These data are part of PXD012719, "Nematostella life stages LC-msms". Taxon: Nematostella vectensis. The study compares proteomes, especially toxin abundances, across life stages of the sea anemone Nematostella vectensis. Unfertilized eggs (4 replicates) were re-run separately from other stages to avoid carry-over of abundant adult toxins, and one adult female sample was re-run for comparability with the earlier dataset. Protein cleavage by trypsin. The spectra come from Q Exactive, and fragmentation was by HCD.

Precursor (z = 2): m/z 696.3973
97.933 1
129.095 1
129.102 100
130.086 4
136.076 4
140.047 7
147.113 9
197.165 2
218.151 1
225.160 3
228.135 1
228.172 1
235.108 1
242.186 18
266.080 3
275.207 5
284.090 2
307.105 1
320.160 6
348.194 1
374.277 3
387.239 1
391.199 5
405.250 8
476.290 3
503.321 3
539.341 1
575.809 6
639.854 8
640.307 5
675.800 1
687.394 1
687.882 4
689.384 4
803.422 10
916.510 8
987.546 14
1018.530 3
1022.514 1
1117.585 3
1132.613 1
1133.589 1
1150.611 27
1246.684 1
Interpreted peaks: 147.113 y1 +K, 275.207 y2 +K, 374.277 y3 +V, 503.321 y4 +E, 689.384 y6 +GE, 803.422 y7 +N, 916.510 y8 +L, 987.546 y9 +A, 1150.611 y10 +Y, 575.809 y10²⁺, 639.854 y11²⁺ +K, 242.186 b2 +LK, 405.250 b3 +Y, 476.290 b4 +A, 1018.530 b9, 1117.585 b10 +V, 129.102 y1-H2O, 130.086 y1-NH3, 1133.589 y10-NH3, 225.160 b2-NH3, 387.239 b3-H2O, 687.394 prec-H2O²⁺, 687.882 prec-NH3²⁺, 228.135 internal LN, 228.172 internal VK, 235.108 internal YA, 348.194 internal YAL, 136.076 imm Y
Putative peptide: LKYALNGEEVKK
Certainty: 99%
Modified residues: none | Formula: C63H106N16O19 | Calculated mass: 1390.7820 Da | Mass error: -1.4 ppm | Explained intensity: 86% | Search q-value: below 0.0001 | Species: Nematostella vectensis | Precursor neutral mass: 1390.780 Da | Order not fixed by the main ion series: G7-E8